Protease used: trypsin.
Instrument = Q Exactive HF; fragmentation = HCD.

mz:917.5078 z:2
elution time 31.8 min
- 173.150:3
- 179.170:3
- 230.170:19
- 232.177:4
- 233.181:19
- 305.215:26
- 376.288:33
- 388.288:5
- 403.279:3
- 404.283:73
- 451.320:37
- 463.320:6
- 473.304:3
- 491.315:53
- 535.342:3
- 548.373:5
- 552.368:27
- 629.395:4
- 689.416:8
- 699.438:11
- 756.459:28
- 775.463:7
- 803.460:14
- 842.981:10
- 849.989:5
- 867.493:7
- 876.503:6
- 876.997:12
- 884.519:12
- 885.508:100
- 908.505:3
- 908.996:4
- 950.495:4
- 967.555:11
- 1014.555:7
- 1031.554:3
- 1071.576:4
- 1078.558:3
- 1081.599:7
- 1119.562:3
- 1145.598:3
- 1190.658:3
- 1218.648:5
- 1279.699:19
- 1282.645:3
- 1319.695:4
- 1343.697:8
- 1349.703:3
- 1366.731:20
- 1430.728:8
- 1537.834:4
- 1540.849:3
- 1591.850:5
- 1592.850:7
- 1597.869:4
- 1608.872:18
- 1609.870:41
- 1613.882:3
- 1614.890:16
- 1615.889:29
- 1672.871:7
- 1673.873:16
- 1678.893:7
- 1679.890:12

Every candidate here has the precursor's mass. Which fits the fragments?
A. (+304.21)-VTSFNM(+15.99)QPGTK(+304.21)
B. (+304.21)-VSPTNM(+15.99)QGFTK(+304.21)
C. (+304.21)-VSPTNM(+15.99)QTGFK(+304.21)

Answer B: (+304.21)-VSPTNM(+15.99)QGFTK(+304.21).

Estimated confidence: near certain
Ions assigned: 305.215 is cleaved tag, 376.288 is a1, 404.283 is b1, 451.320 is y1, 463.320 is a2, 473.304 is b2-H2O, 491.315 is b2, 535.342 is y2-NH3, 552.368 is y2, 689.416 is b4, 699.438 is y3, 756.459 is y4, 775.463 is a5, 803.460 is b5, 867.493 is y5-NH3, 884.519 is y5, 885.508 is parent-CH4SO²⁺, 908.505 is parent-H2O²⁺, 908.996 is parent-NH3²⁺, 950.495 is b6, 967.555 is y6-CH4SO, 1014.555 is b7-CH4SO, 1031.554 is y6, 1071.576 is b8-CH4SO, 1078.558 is b7, 1081.599 is y7-CH4SO, 1145.598 is y7, 1218.648 is b9-CH4SO, 1279.699 is y9-CH4SO, 1282.645 is b9, 1319.695 is b10-CH4SO, 1343.697 is y9, 1366.731 is y10-CH4SO, 1430.728 is y10